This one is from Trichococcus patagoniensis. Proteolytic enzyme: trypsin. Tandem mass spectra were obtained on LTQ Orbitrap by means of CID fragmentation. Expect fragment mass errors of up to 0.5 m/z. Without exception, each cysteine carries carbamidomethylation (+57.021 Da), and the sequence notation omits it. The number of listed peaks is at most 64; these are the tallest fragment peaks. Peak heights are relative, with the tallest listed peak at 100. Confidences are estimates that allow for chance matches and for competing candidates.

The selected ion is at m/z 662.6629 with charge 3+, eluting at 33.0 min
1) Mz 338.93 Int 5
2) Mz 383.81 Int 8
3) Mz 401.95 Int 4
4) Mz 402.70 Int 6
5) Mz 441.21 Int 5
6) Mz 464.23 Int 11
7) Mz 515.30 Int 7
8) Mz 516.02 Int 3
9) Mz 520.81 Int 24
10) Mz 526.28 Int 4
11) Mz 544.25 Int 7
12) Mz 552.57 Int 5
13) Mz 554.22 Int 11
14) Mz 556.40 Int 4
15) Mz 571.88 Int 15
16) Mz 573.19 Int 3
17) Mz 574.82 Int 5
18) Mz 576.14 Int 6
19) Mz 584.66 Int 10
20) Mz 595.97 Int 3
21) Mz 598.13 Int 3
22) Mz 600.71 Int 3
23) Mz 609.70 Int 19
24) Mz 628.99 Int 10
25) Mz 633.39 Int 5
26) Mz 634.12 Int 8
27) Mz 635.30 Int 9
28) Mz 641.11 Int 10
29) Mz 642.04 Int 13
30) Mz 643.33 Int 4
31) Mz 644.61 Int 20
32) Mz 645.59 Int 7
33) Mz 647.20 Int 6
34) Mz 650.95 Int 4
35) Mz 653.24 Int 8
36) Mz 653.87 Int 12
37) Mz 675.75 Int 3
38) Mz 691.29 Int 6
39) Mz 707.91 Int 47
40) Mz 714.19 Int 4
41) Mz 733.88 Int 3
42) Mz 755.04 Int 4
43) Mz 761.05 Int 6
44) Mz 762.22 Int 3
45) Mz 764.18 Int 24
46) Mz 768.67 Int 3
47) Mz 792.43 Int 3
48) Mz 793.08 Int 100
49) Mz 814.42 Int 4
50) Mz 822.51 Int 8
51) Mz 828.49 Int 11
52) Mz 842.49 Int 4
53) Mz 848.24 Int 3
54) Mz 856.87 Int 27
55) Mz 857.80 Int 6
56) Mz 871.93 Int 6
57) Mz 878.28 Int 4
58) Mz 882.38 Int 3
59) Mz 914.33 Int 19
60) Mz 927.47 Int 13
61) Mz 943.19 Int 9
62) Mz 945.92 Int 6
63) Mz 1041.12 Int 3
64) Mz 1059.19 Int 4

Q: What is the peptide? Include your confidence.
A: TGDGAGIM[+15.9949]VQIPHHFFSR
Match confidence: secure

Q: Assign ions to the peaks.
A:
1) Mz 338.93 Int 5 ?
2) Mz 383.81 Int 8 ?
3) Mz 401.95 Int 4 ?
4) Mz 402.70 Int 6 ?
5) Mz 441.21 Int 5 b6-H2O
6) Mz 464.23 Int 11 y7++
7) Mz 515.30 Int 7 ?
8) Mz 516.02 Int 3 ?
9) Mz 520.81 Int 24 y8++ or b15-H2O+++
10) Mz 526.28 Int 4 ?
11) Mz 544.25 Int 7 ?
12) Mz 552.57 Int 5 ?
13) Mz 554.22 Int 11 b7-H2O
14) Mz 556.40 Int 4 y4
15) Mz 571.88 Int 15 y15+++
16) Mz 573.19 Int 3 ?
17) Mz 574.82 Int 5 ?
18) Mz 576.14 Int 6 ?
19) Mz 584.66 Int 10 y9++
20) Mz 595.97 Int 3 ?
21) Mz 598.13 Int 3 ?
22) Mz 600.71 Int 3 ?
23) Mz 609.70 Int 19 ?
24) Mz 628.99 Int 10 y17+++
25) Mz 633.39 Int 5 ?
26) Mz 634.12 Int 8 ?
27) Mz 635.30 Int 9 ?
28) Mz 641.11 Int 10 ?
29) Mz 642.04 Int 13 ?
30) Mz 643.33 Int 4 ?
31) Mz 644.61 Int 20 ?
32) Mz 645.59 Int 7 ?
33) Mz 647.20 Int 6 ?
34) Mz 650.95 Int 4 ?
35) Mz 653.24 Int 8 ?
36) Mz 653.87 Int 12 ?
37) Mz 675.75 Int 3 ?
38) Mz 691.29 Int 6 ?
39) Mz 707.91 Int 47 y11++
40) Mz 714.19 Int 4 ?
41) Mz 733.88 Int 3 ?
42) Mz 755.04 Int 4 ?
43) Mz 761.05 Int 6 ?
44) Mz 762.22 Int 3 ?
45) Mz 764.18 Int 24 ?
46) Mz 768.67 Int 3 ?
47) Mz 792.43 Int 3 ?
48) Mz 793.08 Int 100 y13++
49) Mz 814.42 Int 4 ?
50) Mz 822.51 Int 8 ?
51) Mz 828.49 Int 11 y14++
52) Mz 842.49 Int 4 ?
53) Mz 848.24 Int 3 ?
54) Mz 856.87 Int 27 y15++
55) Mz 857.80 Int 6 ?
56) Mz 871.93 Int 6 ?
57) Mz 878.28 Int 4 ?
58) Mz 882.38 Int 3 ?
59) Mz 914.33 Int 19 y16++
60) Mz 927.47 Int 13 y7
61) Mz 943.19 Int 9 y17++
62) Mz 945.92 Int 6 ?
63) Mz 1041.12 Int 3 ?
64) Mz 1059.19 Int 4 ?